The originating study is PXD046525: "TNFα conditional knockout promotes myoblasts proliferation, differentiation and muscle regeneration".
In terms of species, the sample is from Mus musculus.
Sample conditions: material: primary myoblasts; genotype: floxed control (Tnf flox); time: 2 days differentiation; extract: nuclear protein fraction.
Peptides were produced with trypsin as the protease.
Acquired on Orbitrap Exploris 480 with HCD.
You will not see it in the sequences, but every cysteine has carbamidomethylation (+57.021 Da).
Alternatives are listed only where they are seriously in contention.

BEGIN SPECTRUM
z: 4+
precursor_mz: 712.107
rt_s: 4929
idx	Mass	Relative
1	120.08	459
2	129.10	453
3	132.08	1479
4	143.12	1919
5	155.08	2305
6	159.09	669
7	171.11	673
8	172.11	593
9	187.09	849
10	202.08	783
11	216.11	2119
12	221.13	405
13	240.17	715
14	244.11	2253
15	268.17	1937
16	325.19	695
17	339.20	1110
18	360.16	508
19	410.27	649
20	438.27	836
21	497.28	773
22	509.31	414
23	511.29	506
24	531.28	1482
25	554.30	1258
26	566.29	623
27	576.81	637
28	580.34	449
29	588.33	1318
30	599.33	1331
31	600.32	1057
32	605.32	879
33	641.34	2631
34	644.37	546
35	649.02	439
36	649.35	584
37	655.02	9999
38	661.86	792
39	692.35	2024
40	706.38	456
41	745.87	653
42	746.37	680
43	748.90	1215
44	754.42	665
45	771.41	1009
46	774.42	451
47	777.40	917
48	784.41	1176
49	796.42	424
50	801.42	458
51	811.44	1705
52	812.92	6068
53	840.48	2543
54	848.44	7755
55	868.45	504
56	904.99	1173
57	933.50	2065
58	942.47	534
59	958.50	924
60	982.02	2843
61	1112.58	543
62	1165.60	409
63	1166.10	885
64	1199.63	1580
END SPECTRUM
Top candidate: GWNSAPGPFHLFPHTPFDPVLPSEAK
Est. probability: 60%
Neutral mass: 2844.399 Da
Peak labels:
y8	840.48
b2	244.11
a2	216.11
y11	1199.63
y5	531.28
y11^2+	600.32
y21^3+	777.40
y21^2+ isotope	1166.10
W immonium	159.09
y6	644.37
F immonium	120.08
y1-18	129.10
y21^2+	1165.60